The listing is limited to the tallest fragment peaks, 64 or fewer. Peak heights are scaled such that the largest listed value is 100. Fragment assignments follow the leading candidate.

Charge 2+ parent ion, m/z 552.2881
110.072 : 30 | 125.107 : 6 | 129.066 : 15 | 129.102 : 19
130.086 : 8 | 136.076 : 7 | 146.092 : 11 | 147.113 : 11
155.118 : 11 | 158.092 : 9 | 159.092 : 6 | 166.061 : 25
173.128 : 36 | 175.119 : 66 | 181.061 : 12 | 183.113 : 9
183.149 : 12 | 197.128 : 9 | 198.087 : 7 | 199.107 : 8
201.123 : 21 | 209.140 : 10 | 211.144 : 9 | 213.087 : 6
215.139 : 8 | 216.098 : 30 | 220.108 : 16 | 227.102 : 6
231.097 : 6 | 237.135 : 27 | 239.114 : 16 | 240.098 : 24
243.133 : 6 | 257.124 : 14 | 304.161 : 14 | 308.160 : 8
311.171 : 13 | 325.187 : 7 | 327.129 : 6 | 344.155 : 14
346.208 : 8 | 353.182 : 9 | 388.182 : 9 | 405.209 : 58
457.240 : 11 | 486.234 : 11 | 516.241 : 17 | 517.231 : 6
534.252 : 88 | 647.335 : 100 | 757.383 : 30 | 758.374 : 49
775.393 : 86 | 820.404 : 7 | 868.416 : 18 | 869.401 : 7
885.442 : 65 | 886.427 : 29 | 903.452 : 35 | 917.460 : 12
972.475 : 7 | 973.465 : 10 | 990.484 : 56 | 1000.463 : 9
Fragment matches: {"y(1) +R": 175.119, "y(2) +E": 304.161, "y(3) +T": 405.209, "y(4) +E": 534.252, "y(5) +I": 647.335, "y(6) +Q": 775.393, "y(7) +Q": 903.452, "y(8) +S": 990.484, "b(2) +LS": 201.123, "b(4) +QQ": 457.240, "y(1)-NH3": 158.092, "y(3)-NH3": 388.182, "y(4)-H2O": 516.241, "y(6)-H2O": 757.383, "y(6)-NH3": 758.374, "y(7)-H2O": 885.442, "y(7)-NH3": 886.427, "y(8)-H2O": 972.475, "y(8)-NH3": 973.465, "b(2)-H2O": 183.113, "b(3)-H2O": 311.171, "a(2)": 173.128, "SQ-H2O internal": 198.087, "ET-H2O internal": 213.087, "IE-CO internal": 215.139, "SQ internal": 216.098, "ET internal": 231.097, "IE internal": 243.133, "QQ internal": 257.124, "SQQ internal": 344.155}
Rank 1: LSQQIETER, very strong, 99%
Mass error: -0.2 ppm | Matched intensity: 69% | Order taken from the database: none

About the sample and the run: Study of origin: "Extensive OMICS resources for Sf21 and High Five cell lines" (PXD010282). Species listed for the study: Spodoptera frugiperda and Trichoplusia ni. Conditions of this sample: strain: Sf21; material: cells; extract: tryptic peptides, high pH reversed-phase prefractionated; method: MaxQuant Andromeda peak list, HCD FTMS. Proteins were proteolysed with trypsin. Processing: isotope clusters collapsed and converted to charge 1; other peaks left as measured.